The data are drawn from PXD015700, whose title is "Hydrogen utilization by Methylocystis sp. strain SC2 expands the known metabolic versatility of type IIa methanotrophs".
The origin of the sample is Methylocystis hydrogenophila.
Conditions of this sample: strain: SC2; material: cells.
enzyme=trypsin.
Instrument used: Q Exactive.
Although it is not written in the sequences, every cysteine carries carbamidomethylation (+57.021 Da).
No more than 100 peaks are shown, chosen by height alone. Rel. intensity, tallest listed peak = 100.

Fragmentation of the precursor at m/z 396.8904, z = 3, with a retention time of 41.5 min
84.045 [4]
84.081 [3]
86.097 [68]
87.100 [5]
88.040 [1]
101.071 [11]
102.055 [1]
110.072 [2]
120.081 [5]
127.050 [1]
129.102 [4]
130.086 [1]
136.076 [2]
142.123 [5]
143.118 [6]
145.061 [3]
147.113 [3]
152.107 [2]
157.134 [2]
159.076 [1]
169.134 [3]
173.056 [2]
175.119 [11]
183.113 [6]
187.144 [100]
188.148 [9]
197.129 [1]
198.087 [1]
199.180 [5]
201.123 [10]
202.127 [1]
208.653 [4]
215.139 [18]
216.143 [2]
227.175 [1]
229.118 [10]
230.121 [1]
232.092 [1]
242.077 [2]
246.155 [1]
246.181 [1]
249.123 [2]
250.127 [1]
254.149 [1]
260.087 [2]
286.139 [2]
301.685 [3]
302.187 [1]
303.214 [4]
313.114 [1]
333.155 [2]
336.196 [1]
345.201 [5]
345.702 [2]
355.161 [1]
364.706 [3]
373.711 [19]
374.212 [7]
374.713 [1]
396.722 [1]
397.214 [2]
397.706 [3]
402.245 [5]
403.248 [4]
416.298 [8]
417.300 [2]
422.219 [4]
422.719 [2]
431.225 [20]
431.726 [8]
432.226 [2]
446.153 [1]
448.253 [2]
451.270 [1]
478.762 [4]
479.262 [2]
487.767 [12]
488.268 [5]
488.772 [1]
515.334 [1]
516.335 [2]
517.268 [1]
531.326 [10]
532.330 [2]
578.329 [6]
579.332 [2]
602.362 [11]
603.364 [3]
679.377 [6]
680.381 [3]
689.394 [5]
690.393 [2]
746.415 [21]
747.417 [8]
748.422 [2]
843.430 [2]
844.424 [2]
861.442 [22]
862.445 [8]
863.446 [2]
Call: TLLDGSADLKR
Conf.: confident
Formula: C50H89N15O18 | Explained intensity: 81% | Bond coverage: 9 of 10 | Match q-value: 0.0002 | Precursor neutral mass: 1187.649 Da | Residues the ladder does not order: T1-L2
Ions assigned: 187.14 [a2], 86.10 [immonium L/I], 861.44 [y8], 746.42 [y7], 431.23 [y8++], 373.71 [y7++], 215.14 [b2], 487.77 [y9++], 175.12 [y1], 602.36 [y5], 201.12 [int LD-CO], 229.12 [int LD], 531.33 [y4], 188.15 [a2 13C], 416.30 [y3], 431.73 [y8++ 13C], 862.45 [y8 13C], 747.42 [y7 13C], 374.21 [y7++ 13C], 345.20 [y6++], 199.18 [int LL-CO], 488.27 [y9++ 13C], 689.39 [y6], 87.10 [immonium L/I 13C], 478.76 [y9-H2O++], 303.21 [y2], 422.22 [y8-H2O++], 208.65 [y3++], 145.06 [int GS], 603.36 [y5 13C], 301.69 [y5++], 84.08 [immonium K-NH3], 364.71 [y7-H2O++], 173.06 [int DG], 843.43 [y8-H2O], 863.45 [y8 13C2], 422.72 [y8-H2O++ 13C], 690.39 [y6 13C], 432.23 [y8++ 13C2], 216.14 [b2 13C], 345.70 [y6++ 13C], 242.08 [int DGS-H2O], 286.14 [int LDG], 532.33 [y4 13C], 260.09 [int DGS], 748.42 [y7 13C2], 479.26 [y9-H2O++ 13C], 417.30 [y3 13C], 202.13 [int LD-CO 13C], 374.71 [y7++ 13C2], 88.04 [immonium D], 227.18 [int LL], 127.05 [int GS-H2O], 159.08 [int SA], 230.12 [int LD 13C], 197.13 [b2-H2O], 488.77 [y9++ 13C2], 336.20 [y6-H2O++], 302.19 [y5++ 13C]